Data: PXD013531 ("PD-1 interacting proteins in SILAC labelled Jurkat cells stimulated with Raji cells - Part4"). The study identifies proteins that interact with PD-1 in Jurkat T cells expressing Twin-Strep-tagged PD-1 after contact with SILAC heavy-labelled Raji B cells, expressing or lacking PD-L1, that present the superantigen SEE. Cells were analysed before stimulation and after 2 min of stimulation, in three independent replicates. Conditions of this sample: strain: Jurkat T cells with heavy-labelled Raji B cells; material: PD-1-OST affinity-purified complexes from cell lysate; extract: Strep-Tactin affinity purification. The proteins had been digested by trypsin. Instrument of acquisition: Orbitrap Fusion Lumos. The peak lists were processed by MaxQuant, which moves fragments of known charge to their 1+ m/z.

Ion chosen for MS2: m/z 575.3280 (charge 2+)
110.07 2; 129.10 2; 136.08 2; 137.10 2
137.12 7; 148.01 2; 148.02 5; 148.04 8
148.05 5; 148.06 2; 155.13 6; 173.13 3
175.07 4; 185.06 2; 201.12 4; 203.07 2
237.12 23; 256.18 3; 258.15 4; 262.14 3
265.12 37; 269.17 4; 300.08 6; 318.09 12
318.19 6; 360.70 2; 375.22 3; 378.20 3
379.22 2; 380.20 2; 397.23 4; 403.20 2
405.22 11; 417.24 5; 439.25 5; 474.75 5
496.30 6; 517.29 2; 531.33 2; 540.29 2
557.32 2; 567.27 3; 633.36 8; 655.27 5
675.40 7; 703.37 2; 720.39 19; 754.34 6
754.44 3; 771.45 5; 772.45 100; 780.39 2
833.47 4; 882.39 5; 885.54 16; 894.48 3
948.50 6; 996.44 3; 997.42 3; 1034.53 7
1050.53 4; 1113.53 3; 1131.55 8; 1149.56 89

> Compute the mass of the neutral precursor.
Multiplying (m/z − 1.00728) by 2 gives a neutral mass of 1148.641 Da.

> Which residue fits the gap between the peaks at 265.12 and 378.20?
Peak-to-peak difference 113.08; matches leucine or isoleucine (L/I), residue mass 113.08.

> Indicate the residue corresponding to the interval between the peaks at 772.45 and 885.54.
The interval measures 113.09 and matches leucine or isoleucine (L/I), residue mass 113.08.

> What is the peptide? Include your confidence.
TYIPPK(+8.01)GETK(+8.01)
ID confidence: firm, 99%

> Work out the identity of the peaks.
155.13 -> y1, 256.18 -> y2, 675.40 -> y6, 772.45 -> y7, 885.54 -> y8, 265.12 -> b2, 378.20 -> b3, 894.48 -> b8, 137.12 -> y1-H2O, 754.44 -> y7-H2O, 237.12 -> a2, 517.29 -> internal PPK(+8.01)GE, 136.08 -> Y immonium

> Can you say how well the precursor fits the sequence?
+0.2 ppm, based on a calculated m/z of 575.3279.